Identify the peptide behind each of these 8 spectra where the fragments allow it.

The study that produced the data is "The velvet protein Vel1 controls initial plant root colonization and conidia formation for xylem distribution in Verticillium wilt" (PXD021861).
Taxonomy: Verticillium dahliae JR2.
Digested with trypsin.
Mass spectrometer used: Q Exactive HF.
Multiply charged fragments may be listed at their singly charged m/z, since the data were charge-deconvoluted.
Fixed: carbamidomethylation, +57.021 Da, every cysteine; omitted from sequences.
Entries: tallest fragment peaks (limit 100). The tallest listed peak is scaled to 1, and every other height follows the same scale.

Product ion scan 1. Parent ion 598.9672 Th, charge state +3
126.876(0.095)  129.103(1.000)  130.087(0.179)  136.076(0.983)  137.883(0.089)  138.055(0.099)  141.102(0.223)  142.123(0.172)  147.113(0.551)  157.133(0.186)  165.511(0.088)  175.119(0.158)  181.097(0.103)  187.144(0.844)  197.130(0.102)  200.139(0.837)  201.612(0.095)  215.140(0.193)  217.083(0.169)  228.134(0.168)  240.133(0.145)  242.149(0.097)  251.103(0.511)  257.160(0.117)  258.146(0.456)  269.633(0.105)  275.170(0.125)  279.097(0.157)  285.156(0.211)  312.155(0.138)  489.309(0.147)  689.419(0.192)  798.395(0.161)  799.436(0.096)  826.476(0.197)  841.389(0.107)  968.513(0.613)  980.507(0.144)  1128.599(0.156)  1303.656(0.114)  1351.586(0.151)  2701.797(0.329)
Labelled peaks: 147.113 -> y1 +K, 275.170 -> y2 +Q, 489.309 -> y4 +TL, 689.419 -> y6 +SI, 826.476 -> y7 +H, 1128.599 -> y10 +SSQ, 841.389 -> y15++, 215.140 -> b2 +IT, 129.103 -> y1-H2O, 130.087 -> y1-NH3, 257.160 -> y2-H2O, 258.146 -> y2-NH3, 197.130 -> b2-H2O, 312.155 -> b3-H2O, 187.144 -> a2, 217.083 -> internal-TD, 242.149 -> internal-LQ, 251.103 -> internal-YS, 279.097 -> internal-DY, 136.076 -> Imm-Y
Sequences that fit:
  ITDYSSSSQHSITLQK - firm, 99%
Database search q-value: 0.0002
Protein match: 37S ribosomal protein mrp51 (BJF96_g8574, A0A2J8F1V8)
Residues whose order the peaks leave open: D3-S6, S7-Q9, S11-I12, T13-L14

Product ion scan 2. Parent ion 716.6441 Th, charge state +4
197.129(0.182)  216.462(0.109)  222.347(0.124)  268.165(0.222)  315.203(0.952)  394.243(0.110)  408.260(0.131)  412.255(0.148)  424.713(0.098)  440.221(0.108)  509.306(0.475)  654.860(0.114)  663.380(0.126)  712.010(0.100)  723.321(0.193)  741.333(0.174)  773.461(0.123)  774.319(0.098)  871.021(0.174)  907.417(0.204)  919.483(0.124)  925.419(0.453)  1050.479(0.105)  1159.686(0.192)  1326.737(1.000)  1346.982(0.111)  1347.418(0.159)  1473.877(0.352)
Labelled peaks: 315.203 -> y3 +PAK, 1473.877 -> y15, 871.021 -> y18++ +PVA, 741.333 -> b7, 925.419 -> b9 +PS, 907.417 -> b9-H2O, 197.129 -> internal-PV, 268.165 -> internal-PVA, 394.243 -> internal-PPAK
Sequences that fit:
  EAEKPADPSPTPVAPPAKAEKPVAAVPAK - tentative, 60%
  something unlisted - tentative, 40%

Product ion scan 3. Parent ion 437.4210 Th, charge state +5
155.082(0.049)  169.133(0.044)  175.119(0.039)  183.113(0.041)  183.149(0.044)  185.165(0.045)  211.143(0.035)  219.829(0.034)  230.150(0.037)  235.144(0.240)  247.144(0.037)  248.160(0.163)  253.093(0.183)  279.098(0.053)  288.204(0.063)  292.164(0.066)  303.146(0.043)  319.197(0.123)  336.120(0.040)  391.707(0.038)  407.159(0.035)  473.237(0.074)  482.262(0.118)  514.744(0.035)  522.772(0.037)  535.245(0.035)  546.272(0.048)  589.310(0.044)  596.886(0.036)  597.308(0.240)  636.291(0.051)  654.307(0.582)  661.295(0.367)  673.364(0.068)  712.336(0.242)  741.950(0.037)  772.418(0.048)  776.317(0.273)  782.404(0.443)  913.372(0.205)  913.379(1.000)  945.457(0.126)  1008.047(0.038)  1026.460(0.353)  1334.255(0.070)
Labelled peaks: 248.160 -> y2 +TK, 319.197 -> y3 +A, 482.262 -> y4 +Y, 654.307 -> y6 +GD, 782.404 -> y7 +K, 391.707 -> y7++, 945.457 -> y8 +Y, 473.237 -> y8++, 522.772 -> y9++ +V, 253.093 -> b2 +HD, 913.379 -> b7, 1026.460 -> b8 +L, 230.150 -> y2-H2O, 636.291 -> y6-H2O, 279.098 -> internal-DY, 292.164 -> internal-YK, 336.120 -> internal-GDY
Sequences that fit:
  HDYRPEDLIVYKGDYATK - firm, 99%
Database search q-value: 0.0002
Residues whose order the peaks leave open: H1-D2, Y3-D7, G13-D14, T17-K18

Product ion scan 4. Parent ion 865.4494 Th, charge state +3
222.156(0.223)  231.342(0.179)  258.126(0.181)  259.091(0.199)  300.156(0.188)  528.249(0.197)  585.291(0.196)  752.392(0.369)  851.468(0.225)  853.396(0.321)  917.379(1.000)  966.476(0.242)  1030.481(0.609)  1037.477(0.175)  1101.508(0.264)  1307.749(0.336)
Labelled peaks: 528.249 -> y4, 917.379 -> y8, 1030.481 -> y9 +I, 1101.508 -> y10 +A, 300.156 -> b3 +AVE, 585.291 -> b6 +EGV, 1307.749 -> b13, 966.476 -> y9-CH4SO, 258.126 -> internal-AW, 259.091 -> internal-EE
Sequences that fit:
  AVEEGVITKPIVAWAIGTCASM[Oxidation]FK - good, 90%
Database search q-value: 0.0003
Protein match: ATP citrate synthase (BJF96_g365, A0A2J8D2Y1)
Residues whose order the peaks leave open: A1-E3, E4-V6, I7-A13, G17-A20, S21-K24

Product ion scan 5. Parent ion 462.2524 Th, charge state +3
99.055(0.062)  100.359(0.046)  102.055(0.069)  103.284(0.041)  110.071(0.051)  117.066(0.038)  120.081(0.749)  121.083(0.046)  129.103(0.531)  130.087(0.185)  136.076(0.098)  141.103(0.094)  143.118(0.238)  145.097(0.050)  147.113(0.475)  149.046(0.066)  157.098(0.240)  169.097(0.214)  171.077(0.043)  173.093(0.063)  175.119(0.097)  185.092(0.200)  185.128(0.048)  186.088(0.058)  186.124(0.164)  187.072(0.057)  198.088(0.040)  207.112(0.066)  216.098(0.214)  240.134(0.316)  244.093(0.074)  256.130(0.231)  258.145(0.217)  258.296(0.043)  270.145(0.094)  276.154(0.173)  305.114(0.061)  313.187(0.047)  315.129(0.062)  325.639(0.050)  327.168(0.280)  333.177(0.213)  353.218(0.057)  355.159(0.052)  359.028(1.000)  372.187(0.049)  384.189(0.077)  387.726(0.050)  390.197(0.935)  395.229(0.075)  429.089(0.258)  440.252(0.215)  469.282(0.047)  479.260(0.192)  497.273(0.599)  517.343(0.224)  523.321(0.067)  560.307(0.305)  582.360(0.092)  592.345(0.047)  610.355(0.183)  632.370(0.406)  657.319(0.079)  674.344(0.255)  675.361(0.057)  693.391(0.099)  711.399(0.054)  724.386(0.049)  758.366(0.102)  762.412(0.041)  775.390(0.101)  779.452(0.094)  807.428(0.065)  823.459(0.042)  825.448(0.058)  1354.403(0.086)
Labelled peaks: 147.113 -> y1 +K, 276.154 -> y2 +E, 333.177 -> y3 +G, 390.197 -> y4 +G, 560.307 -> y6 +VA, 674.344 -> y7 +N, 775.390 -> y8 +T, 185.092 -> b2 +SP, 256.130 -> b3 +A, 327.168 -> b4 +A, 440.252 -> b5 +L, 497.273 -> b6 +G, 610.355 -> b7 +L, 711.399 -> b8 +T, 825.448 -> b9 +N, 129.103 -> y1-H2O, 130.087 -> y1-NH3, 258.145 -> y2-H2O, 372.187 -> y4-H2O, 657.319 -> y7-NH3, 758.366 -> y8-NH3, 479.260 -> b6-H2O, 592.345 -> b7-H2O, 693.391 -> b8-H2O, 807.428 -> b9-H2O, 157.098 -> a2, 582.360 -> a7, 141.103 -> internal-PA-CO, 169.097 -> internal-PA, 185.128 -> internal-AL, 186.088 -> internal-AGG, 187.072 -> internal-GE, 198.088 -> internal-TN-H2O, 216.098 -> internal-TN, 240.134 -> internal-PAA, 244.093 -> internal-GGE, 313.187 -> internal-AALG, 315.129 -> internal-AGGE, 353.218 -> internal-PAAL, 523.321 -> internal-PAALGL, 102.055 -> Imm-E
Sequences that fit:
  SPAALGLTNVAGGEK - firm, 98%
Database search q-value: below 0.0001
Residues whose order the peaks leave open: S1-P2, V10-A11

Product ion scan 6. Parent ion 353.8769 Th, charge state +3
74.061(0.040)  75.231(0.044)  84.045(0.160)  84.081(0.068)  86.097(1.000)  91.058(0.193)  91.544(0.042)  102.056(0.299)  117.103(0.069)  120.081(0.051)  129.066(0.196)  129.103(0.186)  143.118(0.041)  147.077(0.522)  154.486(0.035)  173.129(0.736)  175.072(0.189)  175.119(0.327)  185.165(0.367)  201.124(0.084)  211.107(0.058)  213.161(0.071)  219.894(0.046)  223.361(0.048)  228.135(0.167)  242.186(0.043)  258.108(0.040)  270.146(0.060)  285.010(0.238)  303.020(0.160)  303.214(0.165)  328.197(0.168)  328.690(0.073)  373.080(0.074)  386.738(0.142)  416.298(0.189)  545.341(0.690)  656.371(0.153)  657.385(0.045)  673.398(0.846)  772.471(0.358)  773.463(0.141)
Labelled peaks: 175.119 -> y1 +R, 303.214 -> y2 +K, 416.298 -> y3 +L, 545.341 -> y4 +E, 673.398 -> y5 +Q, 772.471 -> y6 +V, 386.738 -> y6++, 175.072 -> b2 +SS, 656.371 -> y5-NH3, 328.197 -> y5-H2O++, 328.690 -> y5-NH3++, 270.146 -> b3-H2O, 147.077 -> a2, 173.129 -> internal-SI-CO, 185.165 -> internal-IV-CO, 201.124 -> internal-SI, 213.161 -> internal-IV, 228.135 -> internal-VQ, 242.186 -> internal-LK, 258.108 -> internal-QE, 84.045 -> Imm-E-H2O, 84.081 -> Imm-K-NH3, 86.097 -> Imm-L/I, 102.056 -> Imm-E
Sequences that fit:
  SSIVQELKR - firm, 99%
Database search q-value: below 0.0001
Residues whose order the peaks leave open: none

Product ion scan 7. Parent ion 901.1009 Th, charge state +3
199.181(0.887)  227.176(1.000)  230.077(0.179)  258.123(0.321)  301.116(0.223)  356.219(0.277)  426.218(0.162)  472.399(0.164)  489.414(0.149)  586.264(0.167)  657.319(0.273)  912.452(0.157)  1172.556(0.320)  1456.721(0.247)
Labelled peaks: 227.176 -> b2 +LL, 356.219 -> b3 +E, 657.319 -> b5 +WD, 1172.556 -> b10, 1456.721 -> b13 +LGN, 912.452 -> b8-H2O, 199.181 -> a2, 230.077 -> internal-GGD, 258.123 -> internal-WA, 301.116 -> internal-AGGD
Sequences that fit:
  LLEWDSSVNQLGNWIEAAGGDVWAA - tentative, 60%
  something unlisted - tentative, 40%

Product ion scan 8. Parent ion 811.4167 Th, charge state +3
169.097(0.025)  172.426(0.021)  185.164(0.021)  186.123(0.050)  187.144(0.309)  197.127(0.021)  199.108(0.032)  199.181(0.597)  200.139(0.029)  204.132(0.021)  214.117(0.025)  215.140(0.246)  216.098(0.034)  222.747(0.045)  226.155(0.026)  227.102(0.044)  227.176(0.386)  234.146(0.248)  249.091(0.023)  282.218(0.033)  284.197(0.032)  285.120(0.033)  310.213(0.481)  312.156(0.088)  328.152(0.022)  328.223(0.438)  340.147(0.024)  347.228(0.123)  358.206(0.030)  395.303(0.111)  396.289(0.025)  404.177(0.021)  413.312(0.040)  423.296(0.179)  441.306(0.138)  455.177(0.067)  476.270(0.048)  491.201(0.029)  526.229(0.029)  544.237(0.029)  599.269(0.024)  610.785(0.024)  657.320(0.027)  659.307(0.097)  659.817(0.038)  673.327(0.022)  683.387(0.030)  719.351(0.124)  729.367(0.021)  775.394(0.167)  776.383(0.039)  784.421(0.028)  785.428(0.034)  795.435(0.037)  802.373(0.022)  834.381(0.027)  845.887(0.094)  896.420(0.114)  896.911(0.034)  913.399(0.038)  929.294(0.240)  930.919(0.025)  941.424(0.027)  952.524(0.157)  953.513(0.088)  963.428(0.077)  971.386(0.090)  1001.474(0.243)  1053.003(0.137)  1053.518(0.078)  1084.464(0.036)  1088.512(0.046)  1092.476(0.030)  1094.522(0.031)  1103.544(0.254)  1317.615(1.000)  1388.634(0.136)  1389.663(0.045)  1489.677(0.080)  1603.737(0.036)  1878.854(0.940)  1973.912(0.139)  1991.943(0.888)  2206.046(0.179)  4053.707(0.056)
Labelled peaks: 234.146 -> y2 +SK, 347.228 -> y3 +I, 476.270 -> y4 +E, 719.351 -> y6 +NE, 834.381 -> y7 +D, 963.428 -> y8 +E, 1092.476 -> y9 +E, 610.785 -> y10++ +K, 1317.615 -> y11 +P, 659.307 -> y11++, 1388.634 -> y12 +A, 1489.677 -> y13 +T, 1603.737 -> y14 +N, 802.373 -> y14++, 845.887 -> y15++ +S, 896.420 -> y16++ +T, 1878.854 -> y17 +S, 1991.943 -> y18 +L, 1053.003 -> y19++ +L, 2206.046 -> y20 +T, 1103.544 -> y20++, 227.176 -> b2 +LL, 328.223 -> b3 +T, 441.306 -> b4 +L, 930.919 -> y17-H2O++, 1973.912 -> y18-H2O, 1094.522 -> y20-H2O++, 310.213 -> b3-H2O, 423.296 -> b4-H2O, 199.181 -> a2, 413.312 -> a4, 169.097 -> internal-AP, 187.144 -> internal-LT-CO, 197.127 -> internal-LT-H2O, 215.140 -> internal-LT, 216.098 -> internal-NT, 226.155 -> internal-PK, 404.177 -> internal-TSNT, 599.269 -> internal-PKEED
Sequences that fit:
  LLTLLSTSNTAPKEEDNEEISK - firm, 99%
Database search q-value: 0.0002
Residues whose order the peaks leave open: N17-E18, S21-K22